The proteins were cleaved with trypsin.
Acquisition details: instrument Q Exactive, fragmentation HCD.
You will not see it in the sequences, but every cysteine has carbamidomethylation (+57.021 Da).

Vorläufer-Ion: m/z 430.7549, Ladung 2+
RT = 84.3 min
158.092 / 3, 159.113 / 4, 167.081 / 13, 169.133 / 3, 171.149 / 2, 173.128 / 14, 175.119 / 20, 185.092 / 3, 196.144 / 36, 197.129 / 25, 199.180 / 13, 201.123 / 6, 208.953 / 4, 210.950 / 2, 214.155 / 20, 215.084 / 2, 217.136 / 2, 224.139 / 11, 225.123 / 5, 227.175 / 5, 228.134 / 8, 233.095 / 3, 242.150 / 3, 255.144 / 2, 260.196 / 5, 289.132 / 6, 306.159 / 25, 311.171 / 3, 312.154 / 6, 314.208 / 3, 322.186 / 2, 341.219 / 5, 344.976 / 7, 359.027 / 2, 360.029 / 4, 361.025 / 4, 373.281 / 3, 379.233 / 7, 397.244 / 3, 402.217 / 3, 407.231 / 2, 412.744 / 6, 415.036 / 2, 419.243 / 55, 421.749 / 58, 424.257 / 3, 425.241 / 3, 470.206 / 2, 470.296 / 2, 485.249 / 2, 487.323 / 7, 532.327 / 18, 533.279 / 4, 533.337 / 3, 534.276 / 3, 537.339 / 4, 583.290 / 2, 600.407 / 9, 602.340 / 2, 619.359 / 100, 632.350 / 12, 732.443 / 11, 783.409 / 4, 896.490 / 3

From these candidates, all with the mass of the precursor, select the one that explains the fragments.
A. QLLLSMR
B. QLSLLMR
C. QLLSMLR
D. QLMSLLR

Candidate B, QLSLLMR.

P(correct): 99%
Fragment ions: 158.092 y1-NH3, 173.128 internal LS-CO, 175.119 y1, 199.180 internal LL-CO, 201.123 internal LS, 214.155 a2, 224.139 b2-H2O, 225.123 b2-NH3, 227.175 internal LL, 242.150 b2, 289.132 y2-NH3, 306.159 y2, 311.171 b3-H2O, 312.154 b3-NH3, 314.208 internal LSL, 402.217 y3-NH3, 419.243 y3, 421.749 prec-H2O++, 424.257 b4-H2O, 425.241 b4-NH3, 532.327 y4, 537.339 b5-H2O, 619.359 y5, 732.443 y6